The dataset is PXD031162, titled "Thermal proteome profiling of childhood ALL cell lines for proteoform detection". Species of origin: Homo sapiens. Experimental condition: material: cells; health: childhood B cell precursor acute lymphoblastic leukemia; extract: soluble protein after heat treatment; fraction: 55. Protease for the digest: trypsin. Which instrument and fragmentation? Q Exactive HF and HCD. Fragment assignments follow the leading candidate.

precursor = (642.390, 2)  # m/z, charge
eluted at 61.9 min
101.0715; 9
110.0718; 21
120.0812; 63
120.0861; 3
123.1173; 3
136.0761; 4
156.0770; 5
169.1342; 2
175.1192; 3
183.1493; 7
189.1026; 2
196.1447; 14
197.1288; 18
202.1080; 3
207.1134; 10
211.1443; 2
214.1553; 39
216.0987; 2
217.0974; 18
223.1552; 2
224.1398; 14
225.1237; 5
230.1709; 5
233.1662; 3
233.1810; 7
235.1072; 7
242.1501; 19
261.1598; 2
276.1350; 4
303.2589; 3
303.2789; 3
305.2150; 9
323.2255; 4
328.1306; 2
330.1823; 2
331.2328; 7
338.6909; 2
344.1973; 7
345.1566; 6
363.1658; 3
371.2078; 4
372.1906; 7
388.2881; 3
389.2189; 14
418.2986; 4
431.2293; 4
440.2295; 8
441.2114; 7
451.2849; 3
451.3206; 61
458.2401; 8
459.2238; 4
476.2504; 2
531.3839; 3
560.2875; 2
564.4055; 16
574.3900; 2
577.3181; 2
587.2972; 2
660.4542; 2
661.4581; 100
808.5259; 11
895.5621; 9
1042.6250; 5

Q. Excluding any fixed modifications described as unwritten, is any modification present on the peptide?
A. Yes, namely a TMTpro tag on K8.

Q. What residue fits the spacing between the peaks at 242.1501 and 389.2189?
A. Delta = 147.0688; match: phenylalanine (F) (residue mass 147.0684).

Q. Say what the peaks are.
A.
y(1)+ +K(+304.21): 451.3206
y(2)+ +I: 564.4055
y(3)+ +P: 661.4581
y(4)+ +F: 808.5259
y(5)+ +S: 895.5621
y(6)+ +F: 1042.6250
b(2)+ +QL: 242.1501
b(3)+ +F: 389.2189
b(4)+ +S: 476.2504
b(2)-H2O+: 224.1398
b(2)-NH3+: 225.1237
b(3)-H2O+: 371.2078
b(3)-NH3+: 372.1906
b(4)-H2O+: 458.2401
b(4)-NH3+: 459.2238
a(1)+: 101.0715
a(2)+: 214.1553
int. PI-CO: 183.1493
int. FS-CO: 207.1134
int. PI: 211.1443
int. FS-H2O: 217.0974
int. LF-CO: 233.1662
int. FS: 235.1072
int. LF: 261.1598
imm. F: 120.0812
intact tag: 305.2150

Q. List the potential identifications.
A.
1. QLFSFPIK(+304.21) - 99%

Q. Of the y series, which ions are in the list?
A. y1, y2, y3, y4, y5 and y6.

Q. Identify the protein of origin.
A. CCR4-NOT transcription complex subunit 1 (CNOT1, A5YKK6), residues 471 to 478.

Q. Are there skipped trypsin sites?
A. Missed sites: 0.